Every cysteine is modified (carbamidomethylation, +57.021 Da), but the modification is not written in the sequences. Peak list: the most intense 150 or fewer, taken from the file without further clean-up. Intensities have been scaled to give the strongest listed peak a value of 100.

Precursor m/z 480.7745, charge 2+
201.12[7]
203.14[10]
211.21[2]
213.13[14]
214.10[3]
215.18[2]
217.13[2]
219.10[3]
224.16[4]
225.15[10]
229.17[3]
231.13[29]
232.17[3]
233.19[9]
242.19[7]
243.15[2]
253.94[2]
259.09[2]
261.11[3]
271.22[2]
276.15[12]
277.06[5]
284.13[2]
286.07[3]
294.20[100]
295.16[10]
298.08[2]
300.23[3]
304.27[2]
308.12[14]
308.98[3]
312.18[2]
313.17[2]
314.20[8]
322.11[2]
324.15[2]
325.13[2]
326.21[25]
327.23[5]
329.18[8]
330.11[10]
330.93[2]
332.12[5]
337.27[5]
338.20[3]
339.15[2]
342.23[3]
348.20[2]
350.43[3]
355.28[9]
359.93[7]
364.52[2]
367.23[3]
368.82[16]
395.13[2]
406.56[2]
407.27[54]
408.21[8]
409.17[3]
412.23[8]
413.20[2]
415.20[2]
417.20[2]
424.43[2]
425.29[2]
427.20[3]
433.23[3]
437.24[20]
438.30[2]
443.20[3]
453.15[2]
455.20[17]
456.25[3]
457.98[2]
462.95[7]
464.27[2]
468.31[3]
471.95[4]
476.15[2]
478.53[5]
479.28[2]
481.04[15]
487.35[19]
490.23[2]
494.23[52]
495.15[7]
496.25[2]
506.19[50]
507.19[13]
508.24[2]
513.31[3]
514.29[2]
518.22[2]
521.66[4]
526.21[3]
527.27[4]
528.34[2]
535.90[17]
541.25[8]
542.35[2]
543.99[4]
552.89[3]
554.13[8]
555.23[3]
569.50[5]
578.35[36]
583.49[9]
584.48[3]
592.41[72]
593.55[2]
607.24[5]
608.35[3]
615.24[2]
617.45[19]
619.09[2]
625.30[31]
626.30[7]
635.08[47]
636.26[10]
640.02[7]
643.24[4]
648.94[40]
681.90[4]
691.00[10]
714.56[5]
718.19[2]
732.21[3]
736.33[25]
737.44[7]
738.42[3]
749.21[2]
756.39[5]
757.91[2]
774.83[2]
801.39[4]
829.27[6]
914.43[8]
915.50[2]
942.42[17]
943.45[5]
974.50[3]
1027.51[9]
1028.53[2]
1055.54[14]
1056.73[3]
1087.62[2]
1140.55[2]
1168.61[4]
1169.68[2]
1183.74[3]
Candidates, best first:
- [Gln->pyro-Glu]-QITEVLFK, 0.99
Calculated mass: 959.5328 Da
Precursor mass error: +1.7 ppm
Intensity explained: 32%
Bond coverage: 5 of 7
Precursor neutral mass: 959.534 Da
Annotated peaks: 294.20 (y2+ +FK), 407.27 (y3+ +L), 506.19 (y4+ +V), 736.33 (y6+ +TE), 368.82 (y6++), 225.15 (b2+ +[Gln->pyro-Glu]-QI), 326.21 (b3+ +T), 455.20 (b4+ +E), 554.13 (b5+ +V), 276.15 (y2-H2O+), 617.45 (y5-H2O+), 308.12 (b3-H2O+), 437.24 (b4-H2O+), 408.21 (y3+ isotope), 438.30 (b4-H2O+ isotope), 456.25 (b4+ isotope), 507.19 (y4+ isotope), 555.23 (b5+ isotope), 737.44 (y6+ isotope)

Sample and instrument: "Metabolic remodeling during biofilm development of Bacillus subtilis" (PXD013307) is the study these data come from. Sample organism: Bacillus subtilis subsp. subtilis NCIB 3610 = ATCC 6051 = DSM 10. Recorded for this sample: strain: NCIB 3610; material: pellicle biofilm cells; time: 28 h. Digestion was done with trypsin. How were the ions fragmented? By HCD. Fragment masses are of low resolution, good to about 0.5 m/z.